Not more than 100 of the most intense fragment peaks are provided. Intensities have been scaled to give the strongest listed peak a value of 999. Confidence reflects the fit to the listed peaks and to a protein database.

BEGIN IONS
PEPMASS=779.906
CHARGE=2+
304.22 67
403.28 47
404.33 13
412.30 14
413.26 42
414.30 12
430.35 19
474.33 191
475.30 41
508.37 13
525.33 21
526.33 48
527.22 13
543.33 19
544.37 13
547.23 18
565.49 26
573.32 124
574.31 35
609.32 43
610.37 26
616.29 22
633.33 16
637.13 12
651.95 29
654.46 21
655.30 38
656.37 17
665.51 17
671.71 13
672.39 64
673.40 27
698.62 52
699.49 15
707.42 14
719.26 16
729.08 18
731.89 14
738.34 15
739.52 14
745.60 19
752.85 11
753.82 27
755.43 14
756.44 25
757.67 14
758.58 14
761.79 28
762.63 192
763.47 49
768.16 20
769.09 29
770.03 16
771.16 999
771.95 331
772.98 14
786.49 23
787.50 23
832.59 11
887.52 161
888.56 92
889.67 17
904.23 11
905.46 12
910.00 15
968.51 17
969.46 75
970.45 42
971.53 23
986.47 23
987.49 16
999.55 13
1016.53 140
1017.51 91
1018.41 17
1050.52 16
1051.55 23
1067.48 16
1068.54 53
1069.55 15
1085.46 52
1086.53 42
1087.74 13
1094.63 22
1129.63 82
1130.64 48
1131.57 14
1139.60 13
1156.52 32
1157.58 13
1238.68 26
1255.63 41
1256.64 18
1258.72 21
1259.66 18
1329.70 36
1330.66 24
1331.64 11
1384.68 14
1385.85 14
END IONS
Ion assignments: 304.22 [y_2]; 403.28 [y_3]; 404.33 [y_3 isotope]; 413.26 [b_4-NH3]; 414.30 [b_4-NH3 isotope]; 474.33 [y_4]; 475.30 [y_4 isotope]; 525.33 [b_5-H2O]; 526.33 [b_5-NH3]; 527.22 [b_5-NH3 isotope]; 565.49 [y_10++]; 573.32 [y_5]; 574.31 [y_5 isotope]; 655.30 [b_6-NH3]; 656.37 [b_6-NH3 isotope]; 756.44 [b_7-NH3]; 771.16 [precursor-H2O++]; 786.49 [y_7]; 887.52 [y_8]; 888.56 [y_8 isotope]; 969.46 [b_9-NH3]; 970.45 [b_9-NH3 isotope]; 986.47 [b_9]; 987.49 [b_9 isotope]; 1016.53 [y_9]; 1017.51 [y_9 isotope]; 1068.54 [b_10-NH3]; 1069.55 [b_10-NH3 isotope]; 1085.46 [b_10]; 1086.53 [b_10 isotope]; 1129.63 [y_10]; 1130.64 [y_10 isotope]; 1156.52 [b_11]; 1157.58 [b_11 isotope]; 1238.68 [b_12-NH3]; 1255.63 [b_12]; 1256.64 [b_12 isotope]; 1258.72 [y_11]; 1259.66 [y_11 isotope]; 1329.70 [y_12]; 1330.66 [y_12 isotope]
Match: QTAELETNVVAVER
Posterior probability: 99%
Formula: C65H111N19O25
Bonds covered: 10 of 13
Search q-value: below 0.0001

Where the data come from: The sample comes from Magallana gigas. The peptides result from digestion with trypsin. Fragment tolerance: 0.5 m/z.